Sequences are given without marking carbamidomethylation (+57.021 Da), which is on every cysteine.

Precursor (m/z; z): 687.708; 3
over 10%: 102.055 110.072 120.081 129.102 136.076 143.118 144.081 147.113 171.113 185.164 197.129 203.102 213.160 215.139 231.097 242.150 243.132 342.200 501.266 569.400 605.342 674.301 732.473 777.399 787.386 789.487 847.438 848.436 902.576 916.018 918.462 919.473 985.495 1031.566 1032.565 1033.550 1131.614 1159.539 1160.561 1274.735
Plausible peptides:
1) TEEDALKTAAEIGYPVLIK (90%)
Monoisotopic mass: 2060.1041 Da
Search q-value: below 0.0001
Residues the ladder does not order: T1-E2, E3-K7, T8-E11, P15-I18
Marked peaks: 102.055 (Imm-E); 129.102 (y1-H2O); 136.076 (Imm-Y); 143.118 (internal IG-CO); 147.113 (y1); 171.113 (internal IG); 185.164 (internal VL-CO); 197.129 (internal PV); 203.102 (a2); 213.160 (internal VL); 215.139 (internal EI-CO); 231.097 (b2); 243.132 (internal EI); 569.400 (y5); 732.473 (y6); 787.386 (b7); 789.487 (y7); 902.576 (y8); 916.018 (y17++); 1159.539 (b11); 1274.735 (y12)

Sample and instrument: Protease used: trypsin. Instrument: Orbitrap Exploris 480 (fragmentation by HCD).